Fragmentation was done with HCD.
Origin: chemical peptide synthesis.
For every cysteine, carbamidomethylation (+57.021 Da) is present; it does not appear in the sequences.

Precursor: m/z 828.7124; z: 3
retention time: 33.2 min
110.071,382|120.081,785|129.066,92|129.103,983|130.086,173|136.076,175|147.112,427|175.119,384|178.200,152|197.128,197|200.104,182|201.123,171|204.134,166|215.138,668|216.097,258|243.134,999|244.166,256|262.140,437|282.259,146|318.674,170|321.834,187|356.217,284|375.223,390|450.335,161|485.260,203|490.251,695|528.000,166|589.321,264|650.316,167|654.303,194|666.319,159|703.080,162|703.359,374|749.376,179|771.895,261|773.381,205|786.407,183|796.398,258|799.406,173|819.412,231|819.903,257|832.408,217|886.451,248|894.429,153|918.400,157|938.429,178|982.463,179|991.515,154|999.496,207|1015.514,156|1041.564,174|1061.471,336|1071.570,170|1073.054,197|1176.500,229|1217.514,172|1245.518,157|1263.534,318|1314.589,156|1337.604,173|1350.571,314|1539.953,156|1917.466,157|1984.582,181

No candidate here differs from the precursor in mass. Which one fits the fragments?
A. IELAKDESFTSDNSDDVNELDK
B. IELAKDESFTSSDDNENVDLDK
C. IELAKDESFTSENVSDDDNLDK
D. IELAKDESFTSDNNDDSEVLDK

(B)

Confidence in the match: 99%
Peak annotations: imm F (120.081), y1-H2O (129.103), y1-NH3 (130.086), y1 (147.112), a2 (215.138), b2 (243.134), y2 (262.140), b3 (356.217), y3 (375.223), y4 (490.251), y5 (589.321), y6 (703.359), y7 (832.408), b8 (886.451), b9-H2O (1015.514), y9 (1061.471), y10 (1176.500), y11-H2O (1245.518), y11 (1263.534), y12 (1350.571)